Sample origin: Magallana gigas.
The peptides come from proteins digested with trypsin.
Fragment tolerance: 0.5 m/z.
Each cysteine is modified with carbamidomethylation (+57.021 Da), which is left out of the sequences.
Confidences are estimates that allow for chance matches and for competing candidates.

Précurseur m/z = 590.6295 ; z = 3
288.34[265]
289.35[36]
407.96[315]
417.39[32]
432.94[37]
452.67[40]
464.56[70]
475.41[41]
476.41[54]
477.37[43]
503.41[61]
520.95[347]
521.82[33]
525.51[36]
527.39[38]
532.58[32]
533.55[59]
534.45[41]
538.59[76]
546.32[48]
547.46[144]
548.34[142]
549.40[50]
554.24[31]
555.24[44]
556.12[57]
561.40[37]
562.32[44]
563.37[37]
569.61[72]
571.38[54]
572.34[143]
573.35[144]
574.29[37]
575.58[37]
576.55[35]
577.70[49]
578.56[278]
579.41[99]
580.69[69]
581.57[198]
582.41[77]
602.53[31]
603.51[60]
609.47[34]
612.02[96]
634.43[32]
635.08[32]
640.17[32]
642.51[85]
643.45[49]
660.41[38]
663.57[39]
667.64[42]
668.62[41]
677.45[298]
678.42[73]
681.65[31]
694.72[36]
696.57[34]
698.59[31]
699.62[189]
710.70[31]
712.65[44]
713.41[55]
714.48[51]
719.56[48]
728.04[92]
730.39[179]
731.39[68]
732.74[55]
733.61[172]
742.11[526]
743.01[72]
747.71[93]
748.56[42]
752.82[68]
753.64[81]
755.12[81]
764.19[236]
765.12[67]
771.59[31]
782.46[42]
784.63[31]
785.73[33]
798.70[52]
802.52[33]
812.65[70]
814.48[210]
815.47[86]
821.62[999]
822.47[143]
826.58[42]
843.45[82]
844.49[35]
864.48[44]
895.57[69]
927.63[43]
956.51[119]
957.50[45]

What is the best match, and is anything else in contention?
KDELEDILHEMEIR (99%)

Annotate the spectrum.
{"y13 2+": 821.62, "b12 2+": 742.11, "y8 2+": 520.95, "y6 2+": 407.96, "y5 or b11 2+": 677.45, "y9 2+": 578.56, "y2": 288.34, "y12 2+": 764.19, "y6": 814.48, "y11 2+": 699.62, "b6": 730.39, "b9 2+": 547.46, "y4": 548.34, "b8": 956.51, "b10 2+": 612.02, "y6 M+1": 815.47, "b7": 843.45, "y12-H2O 2+": 755.12, "b6 M+1": 731.39, "y4 M+1": 549.40, "b8 M+1": 957.50, "y7": 927.63, "b7 M+1": 844.49, "y3": 417.39}

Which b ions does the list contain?
b6, b7, b8, b9, b10 and b12.

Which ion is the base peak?
The peak at m/z 821.62 is y13 2+: the last 13 residues (DELEDILHEMEIR), charge 2+.

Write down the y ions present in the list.
y2, y3, y4, y6, y7, y8, y9, y11, y12 and y13.

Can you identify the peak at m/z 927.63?
The peak at m/z 927.63 comes from y7, that is, the last 7 residues (LHEMEIR), charge 1+.